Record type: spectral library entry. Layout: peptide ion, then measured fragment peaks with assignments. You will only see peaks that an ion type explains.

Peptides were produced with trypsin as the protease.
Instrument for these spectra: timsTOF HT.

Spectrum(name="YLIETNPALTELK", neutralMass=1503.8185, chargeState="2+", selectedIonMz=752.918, mz_array=np.array([771.464,986.550,1228.682,277.158,1115.593,249.160,389.241,885.509,490.288,603.372,662.870,716.352,671.384,620.333]), intensity_array=np.array([100,93,79,38,35,34,32,25,24,23,21,17,16,14]), annotation=["y_7","y_9","y_11","b_2","y_10","a_2","y_3","y_8","y_4","y_5","y_12-NH3²⁺","b_6-H2O","y_12²⁺","b_5"])
Assignment confidence: 99%

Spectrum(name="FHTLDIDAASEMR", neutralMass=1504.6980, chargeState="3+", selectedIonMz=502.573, mz_array=np.array([842.401,522.237,614.299,593.271,664.310,913.444,727.378,779.332,435.201,306.158,824.402,457.225,761.322,386.179,646.309,481.261,257.141]), intensity_array=np.array([100,100,88,82,54,49,48,25,23,17,13,13,9,9,8,7,7]), annotation=["b_7","y_4","b_5","y_5","y_6","b_8","b_6","y_7","y_3","y_2","b_7-H2O","b_8²⁺","y_7-H2O","b_3","y_6-H2O","b_4-H2O","a_2"])
Assignment confidence: 99%

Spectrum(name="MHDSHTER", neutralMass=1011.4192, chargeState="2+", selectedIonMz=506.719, mz_array=np.array([1012.429,881.389,744.327,629.299,384.135,269.105,542.271,497.711,863.383,405.208,726.315,471.157,709.274,525.242,612.266,419.655,241.116]), intensity_array=np.array([100,53,45,16,6,4,4,4,4,2,2,2,2,2,2,1,1]), annotation=["precursor","y_7","y_6","y_5","b_3","b_2","y_4","precursor-H2O²⁺","y_7-H2O","y_3","y_6-H2O","b_4","b_6","y_4-NH3","y_5-NH3","b_7²⁺","a_2"])
Assignment confidence: 99%

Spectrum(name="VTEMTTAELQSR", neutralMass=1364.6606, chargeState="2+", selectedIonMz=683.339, mz_array=np.array([804.423,905.469,703.373,1365.673,1165.552,1036.509,632.336,503.292,312.154,444.235,463.189,624.799,390.211,461.205,663.305,645.297,716.333,574.777,330.168,544.240,574.278,887.466]), intensity_array=np.array([100,100,52,47,42,35,34,31,22,11,10,10,9,9,8,8,8,7,6,6,6,5]), annotation=["y_7","y_8","y_6","precursor","y_10","y_9","y_5","y_4","b_3-H2O","y_8-H2O²⁺","int. TEMT","y_11-H2O²⁺","y_3","b_4","b_6","b_6-H2O","b_7-H2O","y_10-H2O²⁺ M+1","b_3","b_5-H2O","y_10-H2O²⁺","y_8-H2O"])
Assignment confidence: 99%